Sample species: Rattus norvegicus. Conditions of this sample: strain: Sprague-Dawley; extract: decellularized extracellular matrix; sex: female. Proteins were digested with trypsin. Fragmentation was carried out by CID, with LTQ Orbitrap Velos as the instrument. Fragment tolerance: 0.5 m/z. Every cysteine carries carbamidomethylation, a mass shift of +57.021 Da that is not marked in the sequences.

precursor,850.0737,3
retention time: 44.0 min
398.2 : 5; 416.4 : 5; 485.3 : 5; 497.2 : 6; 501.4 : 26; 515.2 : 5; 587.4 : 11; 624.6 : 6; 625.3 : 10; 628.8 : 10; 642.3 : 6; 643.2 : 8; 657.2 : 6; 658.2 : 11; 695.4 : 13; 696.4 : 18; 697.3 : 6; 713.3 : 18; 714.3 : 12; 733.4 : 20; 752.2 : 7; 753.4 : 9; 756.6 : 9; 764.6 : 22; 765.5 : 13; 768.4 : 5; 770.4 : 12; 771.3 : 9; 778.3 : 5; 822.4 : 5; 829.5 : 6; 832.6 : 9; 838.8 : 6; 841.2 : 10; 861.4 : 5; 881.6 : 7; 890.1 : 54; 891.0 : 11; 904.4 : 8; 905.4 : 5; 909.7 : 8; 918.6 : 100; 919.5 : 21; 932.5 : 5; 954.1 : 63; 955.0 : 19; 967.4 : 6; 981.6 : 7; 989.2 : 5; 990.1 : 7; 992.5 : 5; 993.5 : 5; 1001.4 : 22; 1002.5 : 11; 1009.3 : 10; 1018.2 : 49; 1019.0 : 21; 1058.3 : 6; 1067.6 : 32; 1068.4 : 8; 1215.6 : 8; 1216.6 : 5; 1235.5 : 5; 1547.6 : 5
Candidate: GNDGAVGAAGPP[Oxidation]GPTGPTGPP[Oxidation]GFP[Oxidation]GAAGAK [less likely]
Neutral mass: 2547.199 Da
Ions assigned: 918.6 is y21 2+, 954.1 is y22 2+, 890.1 is y20 2+, 1018.2 is y24 2+, 1067.6 is y25 2+, 501.4 is y11 2+, 1001.4 is y11, 713.3 is b9, 696.4 is b9-NH3, 695.4 is b17 2+ or b9-H2O, 770.4 is b10, 1002.5 is y11 M+1, 587.4 is y7, 841.2 is y19 2+, 625.3 is b8-NH3, 628.8 is y14 2+, 832.6 is y19-H2O 2+, 756.6 is y17 2+, 753.4 is b10-NH3, 904.4 is y10, 981.6 is b23 2+, 657.2 is y15 2+, 697.3 is b9-NH3 M+1, 642.3 is b8, 497.2 is b6-NH3, 398.2 is b5-NH3, 1235.5 is b15, 1547.6 is b19, 905.4 is y10 M+1